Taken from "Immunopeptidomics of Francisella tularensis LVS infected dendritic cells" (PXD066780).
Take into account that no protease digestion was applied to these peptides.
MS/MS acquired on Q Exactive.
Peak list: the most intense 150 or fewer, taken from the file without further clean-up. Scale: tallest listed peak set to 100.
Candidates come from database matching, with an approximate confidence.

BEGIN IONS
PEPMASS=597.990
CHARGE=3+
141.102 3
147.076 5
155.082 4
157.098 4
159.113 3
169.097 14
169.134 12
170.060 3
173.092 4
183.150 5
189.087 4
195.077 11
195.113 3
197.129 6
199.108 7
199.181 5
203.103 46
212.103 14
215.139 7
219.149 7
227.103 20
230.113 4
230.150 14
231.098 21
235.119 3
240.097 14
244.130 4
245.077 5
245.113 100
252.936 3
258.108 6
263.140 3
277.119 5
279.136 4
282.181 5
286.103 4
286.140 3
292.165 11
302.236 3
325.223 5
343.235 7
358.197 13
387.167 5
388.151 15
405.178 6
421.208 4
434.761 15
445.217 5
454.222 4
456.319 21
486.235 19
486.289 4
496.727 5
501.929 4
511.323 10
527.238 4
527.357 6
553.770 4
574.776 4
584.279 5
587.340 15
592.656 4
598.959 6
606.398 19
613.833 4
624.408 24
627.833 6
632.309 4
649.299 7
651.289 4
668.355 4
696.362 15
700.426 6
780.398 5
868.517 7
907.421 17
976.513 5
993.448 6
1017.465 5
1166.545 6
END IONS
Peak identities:
227.103: y2-H2O
230.113: a2
240.097: b2-H2O
245.113: y2
258.108: b2
282.181: int(PAI)
325.223: int(ITK-H2O)
343.235: int(ITK)
358.197: y3
387.167: b3-H2O
388.151: b3-NH3
405.178: b3
421.208: int(YKE)
434.761: y8++
456.319: int(ITKL)
486.235: b4-H2O
486.289: y4
511.323: int(PAITK)
587.340: y5
624.408: int(PAITKL)
649.299: b5-H2O
700.426: y6
868.517: y8
907.421: b7-NH3
Best hit: QEFVYKEPAITKLPE (confident)
Elemental formula: C84H130N18O25
Monoisotopic mass: 1790.9455 Da
Bonds covered: 8 of 14
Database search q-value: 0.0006
Organism: Mus musculus
Measured neutral mass: 1790.948 Da
Order not fixed by the main ion series: Q1-E2, V4-E7, P8-A9, P14-E15